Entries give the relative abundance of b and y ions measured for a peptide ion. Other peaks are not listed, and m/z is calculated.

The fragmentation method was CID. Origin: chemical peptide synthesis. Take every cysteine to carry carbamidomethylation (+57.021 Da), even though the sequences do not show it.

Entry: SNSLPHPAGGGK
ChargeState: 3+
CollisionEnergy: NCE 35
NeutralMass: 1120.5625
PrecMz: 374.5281
202.082, 0.18 b2
243.637, 0.10 y6++
289.114, 0.02 b3
312.167, 0.04 y7++
318.177, 0.02 y4
360.693, 0.79 y8++
402.198, 0.01 b4
417.235, 0.11 y9++
460.751, 1.00 y10++
486.267, 0.06 y6
488.236, 0.03 b11++
517.773, 0.03 y11++
720.379, 0.02 y8

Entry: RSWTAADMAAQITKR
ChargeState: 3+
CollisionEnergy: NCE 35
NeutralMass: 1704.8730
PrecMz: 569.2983
175.119, 0.06 y1
259.176, 0.02 y4++
303.214, 0.05 y2
323.206, 0.06 y5++
337.174, 0.04 b6++
358.724, 0.19 y6++
394.243, 0.13 y7++
394.688, 0.09 b7++
404.262, 0.29 y3
430.220, 0.03 b3
460.208, 0.31 b8++
495.727, 0.17 b9++
517.346, 0.53 y4
531.267, 0.20 b4
552.795, 0.04 y10++
588.314, 0.02 y11++
595.275, 0.02 b11++
602.305, 0.19 b5
638.838, 0.02 y12++
645.404, 0.51 y5
651.817, 0.02 b12++
673.342, 0.13 b6
702.340, 0.05 b13++
716.441, 0.65 y6
731.877, 0.03 y13++
766.388, 0.04 b14++
775.393, 0.24 y14++
787.478, 0.34 y7
788.369, 1.00 b7
918.519, 0.07 y8
919.409, 0.29 b8
990.446, 0.18 b9
1033.546, 0.05 y9
1061.483, 0.09 b10
1189.542, 0.05 b11
1302.626, 0.01 b12

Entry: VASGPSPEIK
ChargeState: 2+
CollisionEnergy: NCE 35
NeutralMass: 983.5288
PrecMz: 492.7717
171.113, 0.20 b2
258.145, 0.07 b3
260.197, 0.11 y2
315.166, 0.07 b4
335.692, 0.11 y6++
407.719, 0.44 y8++
443.237, 0.07 y9++
486.292, 0.04 y4
670.377, 0.36 y6
725.346, 0.09 b8
727.398, 0.18 y7
814.430, 1.00 y8
838.430, 0.09 b9
885.468, 0.04 y9

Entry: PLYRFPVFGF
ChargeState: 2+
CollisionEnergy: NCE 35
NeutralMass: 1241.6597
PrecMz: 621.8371
211.144, 0.06 b2
223.108, 0.09 y2
339.192, 0.01 b5++
370.176, 0.25 y3
374.207, 0.07 b3
387.719, 0.06 b6++
435.237, 0.01 y7++
437.253, 0.23 b7++
469.245, 0.02 y4
510.787, 0.49 b8++
516.769, 0.01 y8++
530.309, 0.19 b4
539.298, 0.42 b9++
566.297, 0.21 y5
573.311, 0.02 y9++
677.377, 0.26 b5
713.366, 0.15 y6
774.430, 0.03 b6
869.467, 0.09 y7
873.498, 1.00 b7
1020.567, 0.30 b8
1032.530, 0.37 y8
1077.588, 0.13 b9
1145.614, 0.05 y9

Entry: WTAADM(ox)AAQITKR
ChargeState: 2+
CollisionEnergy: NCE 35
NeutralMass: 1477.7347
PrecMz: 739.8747
288.134, 0.10 b2
303.214, 0.07 y2
359.171, 0.07 b3
394.243, 0.02 y7++
404.262, 0.25 y3
430.208, 0.05 b4
467.761, 0.10 y8++
517.346, 0.27 y4
525.274, 0.12 y9++
545.235, 0.19 b5
560.793, 0.26 y10++
596.311, 1.00 y11++
645.404, 0.36 y5
646.835, 0.33 y12++
692.271, 0.08 b6
716.441, 0.36 y6
763.308, 0.02 b7
787.478, 0.32 y7
834.345, 0.08 b8
934.514, 0.53 y8
962.404, 0.07 b9
1049.541, 0.35 y9
1075.488, 0.08 b10
1120.578, 0.20 y10
1176.535, 0.03 b11
1191.615, 0.26 y11
1292.663, 0.02 y12
1304.630, 0.10 b12

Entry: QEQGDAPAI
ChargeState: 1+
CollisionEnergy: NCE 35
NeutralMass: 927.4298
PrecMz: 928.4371
300.192, 0.20 y3
371.229, 0.08 y4
386.167, 0.04 b3
443.188, 0.02 b4
486.256, 0.02 y5
543.277, 0.02 y6
558.215, 0.12 b5
629.253, 1.00 b6
671.336, 0.25 y7
726.305, 0.04 b7
797.342, 0.37 b8

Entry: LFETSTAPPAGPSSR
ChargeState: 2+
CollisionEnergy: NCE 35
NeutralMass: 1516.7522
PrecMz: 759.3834
390.202, 0.01 b3
446.236, 0.03 y4
491.250, 0.01 b4
503.257, 0.07 y5
574.294, 0.02 y6
578.282, 0.02 b5
671.347, 0.04 y7
679.330, 0.03 b6
702.841, 0.02 y14++
750.367, 0.39 b7
768.400, 1.00 y8
839.437, 0.12 y9
940.485, 0.08 y10
1015.509, 0.05 b10
1027.517, 0.04 y11
1072.531, 0.02 b11
1128.564, 0.04 y12
1257.607, 0.01 y13

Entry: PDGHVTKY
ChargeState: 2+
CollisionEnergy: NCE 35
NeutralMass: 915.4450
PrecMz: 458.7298
182.081, 0.20 y1
213.087, 0.16 b2
270.108, 0.04 b3
304.145, 0.02 b6++
310.176, 0.17 y2
324.179, 0.02 y5++
352.690, 0.22 y6++
368.193, 1.00 b7++
407.167, 0.17 b4
410.203, 0.09 y7++
411.224, 0.26 y3
506.236, 0.33 b5
510.292, 0.16 y4
607.283, 0.31 b6
647.351, 0.05 y5
704.373, 0.29 y6
735.378, 0.20 b7
819.400, 0.12 y7

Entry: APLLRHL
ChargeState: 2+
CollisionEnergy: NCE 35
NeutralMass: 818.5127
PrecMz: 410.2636
132.102, 0.02 y1
169.097, 0.09 b2
269.161, 0.05 y2
269.677, 0.02 y4++
282.181, 0.06 b3
326.219, 0.18 y5++
344.716, 0.27 b6++
374.745, 1.00 y6++
395.265, 0.05 b4
425.262, 0.13 y3
538.346, 0.25 y4
551.366, 0.06 b5
651.430, 0.30 y5
688.425, 0.07 b6
748.483, 0.02 y6

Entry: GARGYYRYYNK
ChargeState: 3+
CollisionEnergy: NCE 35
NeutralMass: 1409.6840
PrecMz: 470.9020
147.113, 0.07 y1
261.156, 0.02 y2
285.167, 0.02 b3
412.712, 0.39 b7++
453.727, 0.13 y6++
494.243, 0.26 b8++
505.252, 0.07 b5
563.769, 0.09 y8++
575.775, 0.61 b9++
587.282, 0.07 y4
632.797, 1.00 b10++
641.820, 0.72 y9++
668.315, 0.04 b6
677.339, 0.07 y10++